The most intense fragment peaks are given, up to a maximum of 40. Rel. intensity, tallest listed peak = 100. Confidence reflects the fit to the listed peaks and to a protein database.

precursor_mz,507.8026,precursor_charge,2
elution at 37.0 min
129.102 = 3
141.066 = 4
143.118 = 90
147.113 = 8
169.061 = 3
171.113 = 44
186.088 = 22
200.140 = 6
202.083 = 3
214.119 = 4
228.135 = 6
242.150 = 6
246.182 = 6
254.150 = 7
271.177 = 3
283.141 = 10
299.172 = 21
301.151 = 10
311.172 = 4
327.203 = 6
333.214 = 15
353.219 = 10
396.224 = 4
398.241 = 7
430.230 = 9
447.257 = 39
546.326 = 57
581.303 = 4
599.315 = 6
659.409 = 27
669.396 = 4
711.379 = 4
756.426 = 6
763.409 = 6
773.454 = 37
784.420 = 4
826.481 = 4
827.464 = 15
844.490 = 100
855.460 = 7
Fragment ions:
y1 +K 147.113
y2 +V 246.182
y3 +S 333.214
y4 +N 447.257
y5 +V 546.326
y6 +I 659.409
y7 +N 773.454
y8 +A 844.490
b2 +AV 171.113
b3 +A 242.150
y1-H2O 129.102
y4-NH3 430.230
y7-NH3 756.426
y8-H2O 826.481
y8-NH3 827.464
a2 143.118
internal-AN 186.088
internal-NI-CO 200.140
internal-NS 202.083
internal-VN 214.119
internal-NI 228.135
internal-VNS-H2O 283.141
internal-ANI 299.172
internal-VNS 301.151
internal-NIV 327.203
internal-VANI 398.241
Interpretation: AVANIVNSVK (confidence 0.99)
Mods: none
Monoisotopic mass: 1013.5869 Da
Error: +3.6 ppm
Bonds covered: 8 of 9
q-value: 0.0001
Taxon: Homo sapiens
Order not shown by the fragments: A1-V2

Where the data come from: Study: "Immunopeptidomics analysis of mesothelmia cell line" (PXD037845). Material from Homo sapiens was analysed. Protease digestion: not performed. MS instrument: Orbitrap Fusion.